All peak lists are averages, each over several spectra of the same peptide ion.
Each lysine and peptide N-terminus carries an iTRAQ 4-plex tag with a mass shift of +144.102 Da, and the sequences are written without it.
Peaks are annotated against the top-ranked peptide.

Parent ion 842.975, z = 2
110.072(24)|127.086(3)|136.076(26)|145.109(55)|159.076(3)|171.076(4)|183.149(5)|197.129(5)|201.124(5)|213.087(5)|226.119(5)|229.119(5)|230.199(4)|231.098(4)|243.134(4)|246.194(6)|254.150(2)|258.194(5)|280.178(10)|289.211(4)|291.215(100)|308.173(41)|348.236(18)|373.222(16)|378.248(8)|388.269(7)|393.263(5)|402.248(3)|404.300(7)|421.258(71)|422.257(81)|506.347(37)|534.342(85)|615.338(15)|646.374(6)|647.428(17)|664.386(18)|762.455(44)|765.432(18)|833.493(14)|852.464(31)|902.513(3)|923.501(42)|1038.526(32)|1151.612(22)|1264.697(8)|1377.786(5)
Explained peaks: y(1)+ 291.215 | y(2)+ 422.257 | y(4)+ 664.386 | y(5)+ 765.432 | y(6)+ 852.464 | y(7)+ 923.501 | y(8)+ 1038.526 | y(9)+ 1151.612 | y(10)+ 1264.697 | y(11)+ 1377.786 | b(1)+ 308.173 | b(2)+ 421.258 | b(3)+ 534.342 | b(4)+ 647.428 | b(5)+ 762.455 | b(6)+ 833.493 | y(4)-H2O+ 646.374 | b(7)-H2O+ 902.513 | a(1)+ 280.178 | a(2)+ 393.263 | a(3)+ 506.347 | int. AS 159.076 | int. LD-CO 201.124 | int. TE-H2O 213.087 | int. LD 229.119 | int. TE 231.098 | int. EL 243.134 | imm. Y 136.076 | whole tag 145.109
Candidate sequences:
* YLILDASTELMK (prob. 99%)
PTMs: only the fixed ones; Formula: C71[13C]6H129N15[15N]2O22S; Share of listed intensity explained: 85%; From protein: Phospholipid scramblase (PLSCR, Q8IJH8); Taxon: Plasmodium falciparum; Order taken from the database: E9-L10

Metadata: Sample species: Plasmodium falciparum. The fragmentation method was HCD.